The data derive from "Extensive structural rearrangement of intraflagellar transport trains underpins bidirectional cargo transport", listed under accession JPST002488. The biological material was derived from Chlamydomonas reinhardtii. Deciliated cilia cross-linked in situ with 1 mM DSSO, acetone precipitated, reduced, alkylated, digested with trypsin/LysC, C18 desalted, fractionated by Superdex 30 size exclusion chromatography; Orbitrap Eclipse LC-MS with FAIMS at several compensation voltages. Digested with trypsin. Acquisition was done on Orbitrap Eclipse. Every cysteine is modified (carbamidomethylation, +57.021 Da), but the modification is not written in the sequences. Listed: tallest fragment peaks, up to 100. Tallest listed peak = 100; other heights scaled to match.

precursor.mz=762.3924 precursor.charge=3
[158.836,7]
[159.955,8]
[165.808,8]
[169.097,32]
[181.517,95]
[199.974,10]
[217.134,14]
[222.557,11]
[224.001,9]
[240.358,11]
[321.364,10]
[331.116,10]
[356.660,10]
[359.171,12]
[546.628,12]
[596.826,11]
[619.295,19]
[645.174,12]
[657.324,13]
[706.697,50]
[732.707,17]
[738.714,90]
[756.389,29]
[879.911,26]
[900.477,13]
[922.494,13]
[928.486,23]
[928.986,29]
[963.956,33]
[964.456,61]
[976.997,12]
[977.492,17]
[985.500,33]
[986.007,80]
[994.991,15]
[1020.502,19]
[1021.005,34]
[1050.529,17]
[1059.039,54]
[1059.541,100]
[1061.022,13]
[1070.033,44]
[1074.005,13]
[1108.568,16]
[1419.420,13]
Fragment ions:
928.486 y16 2+
985.500 y17 2+
1059.039 y18 2+
738.714 y19 3+
169.097 b2
963.956 b17 2+
1020.502 b18 2+
1070.033 b19 2+
976.997 y17-NH3 2+
1050.529 y18-NH3 2+
1061.022 b19-H2O 2+
756.389 precursor-H2O 3+
359.171 internal-PFN
928.986 y16 2+ isotope
964.456 b17 2+ isotope
977.492 y17-NH3 2+ isotope
1021.005 b18 2+ isotope
1059.541 y18 2+ isotope
Best candidate: APFNGTEQLRSPNRNEDLVK
Assignment confidence: fairly confident, 90%
Other possibilities: nothing close
Modifications: none
Error: -0.3 ppm
Share of listed intensity explained: 55%
Bonds covered: 7 of 19
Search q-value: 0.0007
Source protein: EF-hand domain-containing protein (CHLRE_10g466650v5, A8I1S7)
Residues: 122-141
Precursor neutral mass: 2284.155 Da
Order taken from the database: G5-D17